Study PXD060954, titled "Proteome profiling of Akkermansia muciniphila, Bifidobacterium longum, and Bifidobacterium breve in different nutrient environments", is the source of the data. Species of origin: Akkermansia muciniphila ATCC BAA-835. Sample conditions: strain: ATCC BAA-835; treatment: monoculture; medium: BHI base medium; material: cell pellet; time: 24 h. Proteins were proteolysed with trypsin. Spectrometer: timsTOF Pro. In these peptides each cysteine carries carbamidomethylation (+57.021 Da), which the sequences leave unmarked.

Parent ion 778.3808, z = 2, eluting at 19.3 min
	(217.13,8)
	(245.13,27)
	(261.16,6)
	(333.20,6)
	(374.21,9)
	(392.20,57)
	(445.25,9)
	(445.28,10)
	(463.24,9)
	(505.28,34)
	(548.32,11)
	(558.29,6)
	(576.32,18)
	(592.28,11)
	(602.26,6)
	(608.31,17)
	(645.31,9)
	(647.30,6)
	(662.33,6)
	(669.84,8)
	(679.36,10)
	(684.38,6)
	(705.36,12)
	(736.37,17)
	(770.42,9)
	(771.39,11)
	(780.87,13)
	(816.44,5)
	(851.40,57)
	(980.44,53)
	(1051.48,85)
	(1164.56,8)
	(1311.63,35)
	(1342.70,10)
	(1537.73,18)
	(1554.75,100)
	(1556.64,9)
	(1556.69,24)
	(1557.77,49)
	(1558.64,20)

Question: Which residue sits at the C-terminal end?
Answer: Residue: arginine (R).

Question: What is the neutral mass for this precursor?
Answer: Neutral mass: 1554.747 Da; formula: (m/z − 1.00728) × 2.

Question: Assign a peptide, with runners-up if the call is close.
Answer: MLFIAEN[Deamidated]GAYAAAGR
Confidence: very high, 99%

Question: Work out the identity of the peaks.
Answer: 374.21: y4, 445.25: y5, 608.31: y6, 679.36: y7, 736.37: y8, 851.40: y9, 980.44: y10, 1051.48: y11, 1164.56: y12, 1311.63: y13, 245.13: b2, 392.20: b3, 505.28: b4, 576.32: b5, 705.36: b6, 662.33: y7-NH3, 647.30: y13-H2O²⁺, 217.13: a2, 548.32: a5, 261.16: internal-LF

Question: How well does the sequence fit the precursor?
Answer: Error -1.9 ppm vs. calculated m/z 778.3823.